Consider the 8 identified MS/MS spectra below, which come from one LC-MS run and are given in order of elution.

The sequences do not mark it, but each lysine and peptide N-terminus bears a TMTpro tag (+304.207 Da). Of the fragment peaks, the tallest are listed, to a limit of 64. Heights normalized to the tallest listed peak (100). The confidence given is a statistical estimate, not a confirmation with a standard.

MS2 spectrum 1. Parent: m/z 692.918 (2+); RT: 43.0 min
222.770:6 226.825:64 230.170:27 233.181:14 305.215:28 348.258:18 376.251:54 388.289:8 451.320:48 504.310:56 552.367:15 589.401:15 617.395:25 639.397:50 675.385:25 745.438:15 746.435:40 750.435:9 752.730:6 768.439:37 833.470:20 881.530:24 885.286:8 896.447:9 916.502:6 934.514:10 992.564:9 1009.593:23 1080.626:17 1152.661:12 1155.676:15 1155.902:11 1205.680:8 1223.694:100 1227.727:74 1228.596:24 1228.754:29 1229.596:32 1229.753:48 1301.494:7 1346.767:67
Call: AQIESTK
Estimated probability: 99%
Calculated mass: 1383.8219 Da | Species: Bdellovibrio bacteriovorus | Observed mass: 1383.821 Da
Fragment matches: y1 451.320 | y2 552.367 | y3 639.397 | y4 768.439 | y5 881.530 | y6 1009.593 | b1 376.251 | b2 504.310 | b3 617.395 | b4 746.435 | b5 833.470 | b6 934.514 | y4-H2O 750.435 | y6-NH3 992.564 | b6-H2O 916.502 | a1 348.258 | a3 589.401 | intact tag 305.215

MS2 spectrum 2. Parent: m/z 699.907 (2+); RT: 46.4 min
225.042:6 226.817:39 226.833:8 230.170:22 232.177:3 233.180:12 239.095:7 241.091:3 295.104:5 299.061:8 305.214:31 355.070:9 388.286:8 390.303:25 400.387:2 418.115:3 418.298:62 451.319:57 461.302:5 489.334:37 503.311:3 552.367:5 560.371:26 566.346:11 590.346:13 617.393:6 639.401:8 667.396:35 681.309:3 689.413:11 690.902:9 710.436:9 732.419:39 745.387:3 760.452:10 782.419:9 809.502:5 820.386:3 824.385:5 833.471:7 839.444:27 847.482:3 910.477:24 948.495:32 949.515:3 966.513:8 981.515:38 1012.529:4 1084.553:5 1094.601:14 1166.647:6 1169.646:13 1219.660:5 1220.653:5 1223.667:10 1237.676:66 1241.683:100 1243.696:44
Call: LAAGDTDK
Estimated probability: 99%
Calculated mass: 1397.8011 Da | Species: Bdellovibrio bacteriovorus | Observed mass: 1397.799 Da
Fragment matches: y1 451.319 | y2 566.346 | y3 667.396 | y4 782.419 | y5 839.444 | y6 910.477 | y7 981.515 | b1 418.298 | b2 489.334 | b3 560.371 | b4 617.393 | b5 732.419 | b6 833.471 | b7 948.495 | a1 390.303 | parent-H2O++ 690.902 | intact tag 305.214

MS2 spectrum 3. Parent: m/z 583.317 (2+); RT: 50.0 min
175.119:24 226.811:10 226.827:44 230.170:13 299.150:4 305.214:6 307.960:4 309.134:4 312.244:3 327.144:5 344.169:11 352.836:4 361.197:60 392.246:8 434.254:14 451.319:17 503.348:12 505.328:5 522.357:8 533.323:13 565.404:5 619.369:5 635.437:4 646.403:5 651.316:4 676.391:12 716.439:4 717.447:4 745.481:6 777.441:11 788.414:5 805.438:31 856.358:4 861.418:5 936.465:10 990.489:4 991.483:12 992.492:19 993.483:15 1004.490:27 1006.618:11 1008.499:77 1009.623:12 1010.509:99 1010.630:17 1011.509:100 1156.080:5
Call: SLNGEWR
Estimated probability: 98%
Calculated mass: 1164.6212 Da | Species: Escherichia coli | Observed mass: 1164.619 Da
Fragment matches: y1 175.119 | y2 361.197 | b1 392.246 | b2 505.328 | b3 619.369 | b4 676.391 | b5 805.438 | y2-NH3 344.169 | b5-NH3 788.414 | a5 777.441 | intact tag 305.214

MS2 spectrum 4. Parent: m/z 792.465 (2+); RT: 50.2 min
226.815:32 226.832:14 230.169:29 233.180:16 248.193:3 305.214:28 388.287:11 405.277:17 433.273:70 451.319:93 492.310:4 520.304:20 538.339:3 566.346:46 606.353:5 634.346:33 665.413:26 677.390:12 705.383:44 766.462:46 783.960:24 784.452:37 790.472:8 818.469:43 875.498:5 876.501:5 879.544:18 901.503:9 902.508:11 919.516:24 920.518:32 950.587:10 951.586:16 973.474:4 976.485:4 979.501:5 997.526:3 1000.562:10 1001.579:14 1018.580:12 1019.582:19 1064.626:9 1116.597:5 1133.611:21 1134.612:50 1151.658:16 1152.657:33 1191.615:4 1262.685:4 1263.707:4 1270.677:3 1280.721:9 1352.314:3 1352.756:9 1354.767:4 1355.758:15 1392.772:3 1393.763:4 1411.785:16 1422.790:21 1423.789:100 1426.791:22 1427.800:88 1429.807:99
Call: QSNALTVDK
Estimated probability: 99%
Calculated mass: 1582.9176 Da | Species: Bdellovibrio bacteriovorus | Observed mass: 1582.915 Da
Fragment matches: y1 451.319 | y2 566.346 | y3 665.413 | y4 766.462 | y5 879.544 | y6 950.587 | y7 1064.626 | y8 1151.658 | b1 433.273 | b2 520.304 | b3 634.346 | b4 705.383 | b5 818.469 | b6 919.516 | b7 1018.580 | b8 1133.611 | b6-H2O 901.503 | a1 405.277 | a2 492.310 | a3 606.353 | a4 677.390 | a5 790.472 | intact tag 305.214 | b6-H2O isotope 902.508

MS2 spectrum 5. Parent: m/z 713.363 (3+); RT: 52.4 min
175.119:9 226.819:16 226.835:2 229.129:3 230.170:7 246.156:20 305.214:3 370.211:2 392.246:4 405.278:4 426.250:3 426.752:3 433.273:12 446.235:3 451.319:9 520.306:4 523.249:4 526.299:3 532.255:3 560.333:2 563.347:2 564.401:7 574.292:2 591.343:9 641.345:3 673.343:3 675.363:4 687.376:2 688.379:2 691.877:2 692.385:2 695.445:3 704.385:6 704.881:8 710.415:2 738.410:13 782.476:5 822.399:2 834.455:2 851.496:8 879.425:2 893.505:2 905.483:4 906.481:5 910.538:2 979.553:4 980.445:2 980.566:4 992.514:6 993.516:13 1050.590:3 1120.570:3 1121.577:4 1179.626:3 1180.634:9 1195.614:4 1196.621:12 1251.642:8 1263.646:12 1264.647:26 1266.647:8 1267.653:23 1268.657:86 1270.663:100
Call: SPADM[+15.9949]GTTM[+15.9949]QSMLK
Estimated probability: 90%
Calculated mass: 2137.0714 Da | Species: Bdellovibrio bacteriovorus | Observed mass: 2137.067 Da
Fragment matches: y1 451.319 | y2 564.401 | y3 695.445 | y4 782.476 | y5 910.538 | b1 392.246 | b3 560.333 | b4 675.363 | b5 822.399 | b6 879.425 | y5-NH3 893.505 | intact tag 305.214
Probably mixed in: QSAFLQAEAR, charge 2, m/z 712.89; its peaks: y1 175.119 | y2 246.156 | y4 446.235 | b2 520.306 | y5 574.292 | b3 591.343 | y6 687.376 | b4 738.410 | b5 851.496 | y8 905.483 | b6 979.553 | y9 992.514 | b7 1050.590 | b8 1179.626

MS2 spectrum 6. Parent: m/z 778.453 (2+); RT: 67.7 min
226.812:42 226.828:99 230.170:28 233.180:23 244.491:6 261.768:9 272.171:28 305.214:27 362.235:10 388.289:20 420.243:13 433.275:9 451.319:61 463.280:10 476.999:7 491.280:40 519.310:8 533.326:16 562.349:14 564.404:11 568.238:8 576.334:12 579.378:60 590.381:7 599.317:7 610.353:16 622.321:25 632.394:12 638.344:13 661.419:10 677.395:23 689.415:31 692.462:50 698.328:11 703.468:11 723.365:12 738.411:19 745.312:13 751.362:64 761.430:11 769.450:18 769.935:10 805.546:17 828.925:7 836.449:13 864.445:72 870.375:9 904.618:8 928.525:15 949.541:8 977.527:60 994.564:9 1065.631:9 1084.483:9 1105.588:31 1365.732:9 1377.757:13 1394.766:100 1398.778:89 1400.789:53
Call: GEMELLQK
Estimated probability: 99%
Calculated mass: 1554.8937 Da | Species: Bdellovibrio bacteriovorus | Observed mass: 1554.891 Da
Fragment matches: y1 451.319 | y2 579.378 | y3 692.462 | y4 805.546 | y6 1065.631 | b1 362.235 | b2 491.280 | b3 622.321 | b4 751.362 | b5 864.445 | b6 977.527 | b7 1105.588 | y2-NH3 562.349 | a2 463.280 | a4 723.365 | a5 836.449 | a6 949.541 | parent-H2O++ 769.450 | parent-NH3++ 769.935 | intact tag 305.214

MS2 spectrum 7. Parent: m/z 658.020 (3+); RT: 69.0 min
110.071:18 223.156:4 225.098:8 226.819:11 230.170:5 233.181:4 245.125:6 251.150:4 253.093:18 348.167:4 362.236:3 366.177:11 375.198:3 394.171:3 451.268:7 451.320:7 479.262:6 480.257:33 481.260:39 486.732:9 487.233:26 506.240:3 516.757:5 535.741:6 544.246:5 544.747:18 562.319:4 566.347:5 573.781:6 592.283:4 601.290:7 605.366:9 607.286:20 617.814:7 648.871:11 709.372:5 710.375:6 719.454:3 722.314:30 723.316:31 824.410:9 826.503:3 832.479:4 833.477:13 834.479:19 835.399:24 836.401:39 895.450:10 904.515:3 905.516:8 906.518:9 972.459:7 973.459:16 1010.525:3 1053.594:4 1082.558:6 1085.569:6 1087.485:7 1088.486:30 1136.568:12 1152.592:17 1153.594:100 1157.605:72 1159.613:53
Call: GEAFDAHNFLDK
Estimated probability: 90%
Calculated mass: 1971.0347 Da | Species: Bdellovibrio bacteriovorus | Observed mass: 1971.038 Da
Fragment matches: y1 451.320 | y2 566.347 | y4 826.503 | b1 362.236 | b3 562.319 | b5 824.410 | b6 895.450 | b7++ 516.757 | b8++ 573.781 | H immonium 110.071

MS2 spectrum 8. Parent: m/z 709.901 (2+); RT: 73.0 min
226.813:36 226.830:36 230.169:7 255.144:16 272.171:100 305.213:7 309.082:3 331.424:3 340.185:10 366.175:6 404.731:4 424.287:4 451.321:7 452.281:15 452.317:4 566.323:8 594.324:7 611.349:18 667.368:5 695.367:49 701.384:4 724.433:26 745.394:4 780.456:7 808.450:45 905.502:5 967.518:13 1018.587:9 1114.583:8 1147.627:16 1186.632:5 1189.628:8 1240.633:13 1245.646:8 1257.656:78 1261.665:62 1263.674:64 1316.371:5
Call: FNELPLEPR
Estimated probability: 99%
Calculated mass: 1417.7890 Da | Species: Bdellovibrio bacteriovorus | Observed mass: 1417.787 Da
Fragment matches: y2 272.171 | y5 611.349 | y6 724.433 | y8 967.518 | b1 452.281 | b2 566.323 | b3 695.367 | b4 808.450 | b5 905.502 | b6 1018.587 | b7 1147.627 | y2-NH3 255.144 | y5-NH3 594.324 | a1 424.287 | a3 667.368 | a4 780.456 | parent-NH3++ 701.384 | int ELP 340.185 | intact tag 305.213

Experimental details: Species of origin: Bdellovibrio bacteriovorus HD100. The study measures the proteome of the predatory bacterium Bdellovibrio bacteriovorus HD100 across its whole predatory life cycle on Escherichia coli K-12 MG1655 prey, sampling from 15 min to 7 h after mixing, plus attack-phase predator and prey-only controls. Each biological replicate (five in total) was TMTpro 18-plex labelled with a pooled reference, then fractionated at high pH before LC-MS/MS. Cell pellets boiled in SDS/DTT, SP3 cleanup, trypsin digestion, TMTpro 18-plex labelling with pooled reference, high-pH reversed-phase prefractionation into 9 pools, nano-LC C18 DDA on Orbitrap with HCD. Sample details: strain: HD100 and K-12 MG1655; material: cell pellet; genotype: wild type; medium: Ca/HEPES buffer. Proteolytic enzyme: trypsin. Instrument used: Orbitrap Fusion Lumos.